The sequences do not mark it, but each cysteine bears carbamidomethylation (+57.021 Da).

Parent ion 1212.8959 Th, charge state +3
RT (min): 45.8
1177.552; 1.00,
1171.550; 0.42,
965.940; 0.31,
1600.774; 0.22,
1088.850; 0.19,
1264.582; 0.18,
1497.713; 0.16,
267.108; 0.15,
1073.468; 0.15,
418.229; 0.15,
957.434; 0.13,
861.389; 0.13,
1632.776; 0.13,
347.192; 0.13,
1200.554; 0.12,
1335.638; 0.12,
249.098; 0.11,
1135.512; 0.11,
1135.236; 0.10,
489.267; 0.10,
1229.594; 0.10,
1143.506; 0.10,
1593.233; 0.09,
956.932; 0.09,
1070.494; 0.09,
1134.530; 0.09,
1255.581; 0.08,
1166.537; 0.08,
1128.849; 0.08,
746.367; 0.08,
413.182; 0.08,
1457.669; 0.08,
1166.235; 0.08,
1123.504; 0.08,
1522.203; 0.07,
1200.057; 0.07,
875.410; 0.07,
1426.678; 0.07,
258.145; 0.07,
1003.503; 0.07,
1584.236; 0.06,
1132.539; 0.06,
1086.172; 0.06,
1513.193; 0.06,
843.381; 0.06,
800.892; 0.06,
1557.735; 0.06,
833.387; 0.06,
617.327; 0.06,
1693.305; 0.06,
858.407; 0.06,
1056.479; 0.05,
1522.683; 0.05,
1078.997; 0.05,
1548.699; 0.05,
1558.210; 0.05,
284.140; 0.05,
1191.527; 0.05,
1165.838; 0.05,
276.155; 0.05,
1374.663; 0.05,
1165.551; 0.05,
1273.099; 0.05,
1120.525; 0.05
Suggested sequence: no reliable match

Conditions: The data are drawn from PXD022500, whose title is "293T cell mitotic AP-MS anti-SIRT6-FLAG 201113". The sample was sourced from Homo sapiens. The study asks how SIRT6 and the anaphase-promoting complex (APC/C) regulate each other during mitosis. HEK293T cells stably expressing FLAG-tagged SIRT6 or an empty vector were arrested in mitosis with paclitaxel, and anti-FLAG immunoprecipitates were analysed by affinity purification mass spectrometry to find SIRT6 interaction partners. Sample conditions: strain: HEK293T; material: cells; treatment: paclitaxel (mitotic arrest); time: mitosis; medium: DMEM with 10% fetal bovine serum; extract: anti-FLAG immunoprecipitation, in-gel digest. Proteins were cut into peptides with trypsin. Measured on Q Exactive HF (HCD).